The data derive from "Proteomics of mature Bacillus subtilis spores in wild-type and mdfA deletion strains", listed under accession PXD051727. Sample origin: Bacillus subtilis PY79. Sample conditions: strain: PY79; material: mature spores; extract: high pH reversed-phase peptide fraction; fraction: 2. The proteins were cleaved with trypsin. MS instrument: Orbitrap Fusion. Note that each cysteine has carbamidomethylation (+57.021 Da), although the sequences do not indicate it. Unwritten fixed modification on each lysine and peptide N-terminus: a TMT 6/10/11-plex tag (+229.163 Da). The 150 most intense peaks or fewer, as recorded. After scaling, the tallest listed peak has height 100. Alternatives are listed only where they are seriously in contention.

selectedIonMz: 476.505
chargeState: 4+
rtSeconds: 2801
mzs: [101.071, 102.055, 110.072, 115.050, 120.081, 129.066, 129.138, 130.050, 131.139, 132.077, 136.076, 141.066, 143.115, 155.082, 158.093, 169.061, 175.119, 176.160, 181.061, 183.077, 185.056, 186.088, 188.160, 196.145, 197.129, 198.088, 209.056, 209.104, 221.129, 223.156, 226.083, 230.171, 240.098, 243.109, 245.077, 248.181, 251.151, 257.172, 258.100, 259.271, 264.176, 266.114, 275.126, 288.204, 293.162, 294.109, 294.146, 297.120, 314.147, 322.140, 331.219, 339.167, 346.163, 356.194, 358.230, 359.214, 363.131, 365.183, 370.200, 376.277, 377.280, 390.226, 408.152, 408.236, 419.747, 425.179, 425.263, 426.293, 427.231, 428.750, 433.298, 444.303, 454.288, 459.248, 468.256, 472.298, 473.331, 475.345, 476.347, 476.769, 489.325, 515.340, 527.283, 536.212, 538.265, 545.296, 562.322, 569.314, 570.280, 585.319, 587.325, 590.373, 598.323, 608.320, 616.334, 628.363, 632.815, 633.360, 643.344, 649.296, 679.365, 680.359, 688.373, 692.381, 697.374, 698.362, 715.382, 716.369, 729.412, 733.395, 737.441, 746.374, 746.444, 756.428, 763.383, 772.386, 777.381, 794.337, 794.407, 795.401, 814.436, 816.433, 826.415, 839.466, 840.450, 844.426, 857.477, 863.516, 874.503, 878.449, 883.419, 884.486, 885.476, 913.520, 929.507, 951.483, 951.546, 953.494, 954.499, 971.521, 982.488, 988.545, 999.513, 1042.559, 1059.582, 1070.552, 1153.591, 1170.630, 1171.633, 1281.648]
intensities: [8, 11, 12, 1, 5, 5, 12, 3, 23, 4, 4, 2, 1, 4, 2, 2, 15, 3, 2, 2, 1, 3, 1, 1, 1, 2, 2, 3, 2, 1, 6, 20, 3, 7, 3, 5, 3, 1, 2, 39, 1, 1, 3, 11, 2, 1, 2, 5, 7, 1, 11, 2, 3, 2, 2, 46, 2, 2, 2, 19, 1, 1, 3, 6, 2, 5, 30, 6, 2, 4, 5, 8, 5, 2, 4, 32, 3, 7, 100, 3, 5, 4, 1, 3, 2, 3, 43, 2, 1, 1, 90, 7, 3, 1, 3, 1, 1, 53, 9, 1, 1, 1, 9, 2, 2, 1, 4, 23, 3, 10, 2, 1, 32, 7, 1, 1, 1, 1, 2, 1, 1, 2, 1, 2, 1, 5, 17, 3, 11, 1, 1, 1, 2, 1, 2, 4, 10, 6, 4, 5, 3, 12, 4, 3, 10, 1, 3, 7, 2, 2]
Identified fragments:
175.119 → y1 +R
288.204 → y2 +L
425.263 → y3 +H
562.322 → y4 +H
633.360 → y5 +A
746.444 → y6 +L
874.503 → y7 +Q
988.545 → y8 +N
1059.582 → y9 +A
359.214 → b1 +E
472.298 → b2 +L
587.325 → b3 +D
716.369 → b4 +E
844.426 → b5 +Q
158.093 → y1-NH3
408.236 → y3-NH3
545.296 → y4-NH3
616.334 → y5-NH3
729.412 → y6-NH3
857.477 → y7-NH3
971.521 → y8-NH3
1042.559 → y9-NH3
454.288 → b2-H2O
569.314 → b3-H2O
698.362 → b4-H2O
826.415 → b5-H2O
331.219 → a1
444.303 → a2
688.373 → a4
816.433 → a5
186.088 → int AN
209.104 → int AH
223.156 → int HL-CO
243.109 → int NQ
245.077 → int DE
251.151 → int HL
275.126 → int HH
314.147 → int QAN
346.163 → int AHH
356.194 → int NQL
427.231 → int ANQL
459.248 → int LAHH
101.071 → Q immonium
102.055 → E immonium
110.072 → H immonium
230.171 → cleaved tag
129.138 → reporter
131.139 → reporter
Top candidate: ELDEQANQLAHHLR - 99%
PTMs: only the fixed ones | Monoisotopic mass: 1901.9911 Da | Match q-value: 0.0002 | Protein: Surfactin synthase subunit 2 (srfAB, Q04747) | Neutral mass: 1901.991 Da